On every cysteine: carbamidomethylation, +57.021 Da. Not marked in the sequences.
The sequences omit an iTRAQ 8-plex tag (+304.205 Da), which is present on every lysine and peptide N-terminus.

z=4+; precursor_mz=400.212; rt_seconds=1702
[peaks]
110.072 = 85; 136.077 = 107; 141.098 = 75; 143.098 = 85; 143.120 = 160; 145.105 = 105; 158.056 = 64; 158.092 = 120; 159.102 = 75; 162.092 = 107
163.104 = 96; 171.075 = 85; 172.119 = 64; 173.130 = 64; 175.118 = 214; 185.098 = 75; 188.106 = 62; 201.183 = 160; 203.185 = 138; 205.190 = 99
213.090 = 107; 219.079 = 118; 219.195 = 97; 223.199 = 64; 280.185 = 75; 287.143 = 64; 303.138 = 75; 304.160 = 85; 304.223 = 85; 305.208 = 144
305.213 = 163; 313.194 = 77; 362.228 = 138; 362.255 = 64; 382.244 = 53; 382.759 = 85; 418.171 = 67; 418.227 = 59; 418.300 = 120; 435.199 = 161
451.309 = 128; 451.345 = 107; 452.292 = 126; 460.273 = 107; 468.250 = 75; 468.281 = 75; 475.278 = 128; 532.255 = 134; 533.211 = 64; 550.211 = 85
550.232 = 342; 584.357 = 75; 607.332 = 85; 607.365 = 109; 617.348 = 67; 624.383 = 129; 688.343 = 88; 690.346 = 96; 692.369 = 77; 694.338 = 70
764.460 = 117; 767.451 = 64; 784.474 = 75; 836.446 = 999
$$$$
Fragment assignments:
mz,ion
136.077,imm Y
158.092,y1-NH3
175.118,y1
304.160,y2
305.213,cleaved tag
418.171,y3-NH3
435.199,y3
468.281,b1
475.278,b5^2
533.211,y4-NH3
550.232,y4
624.383,b2
836.446,b4
Ranked matches:
#1 YRPDLVDMER (99%)
Elemental formula: C62[13C]7H112N19[15N]O21S
Theoretical neutral mass: 1596.8237 Da
Share of listed intensity explained: 36%
Bonds covered: 8 of 9
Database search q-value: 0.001
Source protein: Microtubule actin crosslinking factor 1 (MACF1, A0ABI8AGN4)
Location: 268-277
Species: Felis catus
Neutral mass: 1596.819 Da

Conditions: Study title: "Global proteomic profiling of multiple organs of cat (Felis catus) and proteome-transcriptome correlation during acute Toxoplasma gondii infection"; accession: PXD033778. The sample was sourced from Felis catus. The sample: time: 7 days post-infection. Digestion was done with trypsin. Acquisition was done on TripleTOF 5600.